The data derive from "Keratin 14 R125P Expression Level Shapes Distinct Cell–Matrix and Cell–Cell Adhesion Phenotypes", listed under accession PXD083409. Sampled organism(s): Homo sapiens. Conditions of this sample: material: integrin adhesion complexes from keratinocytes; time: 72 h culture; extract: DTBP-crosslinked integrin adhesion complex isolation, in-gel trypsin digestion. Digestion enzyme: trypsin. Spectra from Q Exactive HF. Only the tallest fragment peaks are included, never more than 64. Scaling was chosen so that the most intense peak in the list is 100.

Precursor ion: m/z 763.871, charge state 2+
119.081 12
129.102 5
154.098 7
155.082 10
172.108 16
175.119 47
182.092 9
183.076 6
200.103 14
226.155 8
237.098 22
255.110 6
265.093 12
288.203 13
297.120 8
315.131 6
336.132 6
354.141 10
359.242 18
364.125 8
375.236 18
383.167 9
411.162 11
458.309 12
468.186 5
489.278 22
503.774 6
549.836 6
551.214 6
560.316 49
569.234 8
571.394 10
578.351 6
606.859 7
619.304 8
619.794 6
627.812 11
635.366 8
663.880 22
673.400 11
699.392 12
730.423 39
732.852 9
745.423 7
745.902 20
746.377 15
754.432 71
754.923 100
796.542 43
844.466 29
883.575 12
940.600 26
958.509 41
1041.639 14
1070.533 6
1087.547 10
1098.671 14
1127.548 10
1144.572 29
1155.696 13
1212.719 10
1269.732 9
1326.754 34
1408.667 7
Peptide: TH[+15.9949]QGENNGLANSIR
Probability: 0.75
Annotation: 175.12 y1, 237.10 b2-H2O, 255.11 b2, 288.20 y2, 297.12 int. QGE-H2O, 315.13 int. QGE, 375.24 y3, 383.17 b3, 468.19 int. H[+15.9949]QGE, 489.28 y4, 560.32 y5, 569.23 b5, 627.81 y12-H2O++, 673.40 y6, 730.42 y7, 844.47 y8, 958.51 y9, 1070.53 y10-NH3, 1087.55 y10, 1127.55 y11-NH3, 1144.57 y11, 1408.67 y13-NH3